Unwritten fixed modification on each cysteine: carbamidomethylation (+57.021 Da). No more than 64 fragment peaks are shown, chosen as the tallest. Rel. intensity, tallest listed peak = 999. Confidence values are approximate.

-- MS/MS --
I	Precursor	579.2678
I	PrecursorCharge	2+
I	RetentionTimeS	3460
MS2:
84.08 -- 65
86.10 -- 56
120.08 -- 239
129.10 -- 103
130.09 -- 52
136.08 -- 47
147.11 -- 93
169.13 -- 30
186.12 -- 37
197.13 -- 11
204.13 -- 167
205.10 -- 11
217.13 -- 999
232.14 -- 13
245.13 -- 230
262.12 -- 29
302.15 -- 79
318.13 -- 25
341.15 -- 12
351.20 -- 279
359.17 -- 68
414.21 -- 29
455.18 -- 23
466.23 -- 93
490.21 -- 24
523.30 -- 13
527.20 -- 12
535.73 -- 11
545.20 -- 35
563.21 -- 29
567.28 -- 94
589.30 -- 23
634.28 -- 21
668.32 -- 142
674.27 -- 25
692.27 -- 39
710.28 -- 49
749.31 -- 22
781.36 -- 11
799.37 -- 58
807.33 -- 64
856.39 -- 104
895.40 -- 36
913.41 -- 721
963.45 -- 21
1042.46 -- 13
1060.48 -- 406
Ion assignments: 84.08 immonium K-NH3; 120.08 immonium F; 129.10 y1-H2O; 130.09 y1-NH3; 147.11 y1; 186.12 y2-H2O; 204.13 y2; 205.10 FG internal; 217.13 a2; 245.13 b2; 262.12 FGG internal; 302.15 b3; 318.13 TTD internal; 351.20 y3; 359.17 b4; 466.23 y4; 490.21 b5; 567.28 y5; 668.32 y6; 781.36 y7-H2O; 799.37 y7; 807.33 b8; 856.39 y8; 895.40 y9-H2O; 913.41 y9; 1042.46 y10-H2O; 1060.48 y10
Suggested sequence: PFGGMTTDFGK (high)
Calculated mass: 1156.5223 Da; Protein: Succinate dehydrogenase flavoprotein subunit (sdhA, A0A9W6LS27); Location: 134-144; Measured neutral mass: 1156.521 Da; Order taken from the database: none

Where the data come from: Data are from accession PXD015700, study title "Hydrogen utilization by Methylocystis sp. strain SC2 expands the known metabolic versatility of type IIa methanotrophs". The analysed material came from Methylocystis hydrogenophila. The study tests whether the type IIa methanotroph Methylocystis sp. strain SC2 can use hydrogen together with methane to raise biomass and protein yield. Cultures were grown at different CH4/O2 ratios with or without added H2, and their proteomes were compared by label-free proteomics. Recorded for this sample: strain: SC2; material: cells. For digestion, trypsin was used. The experiment used Q Exactive as its mass spectrometer.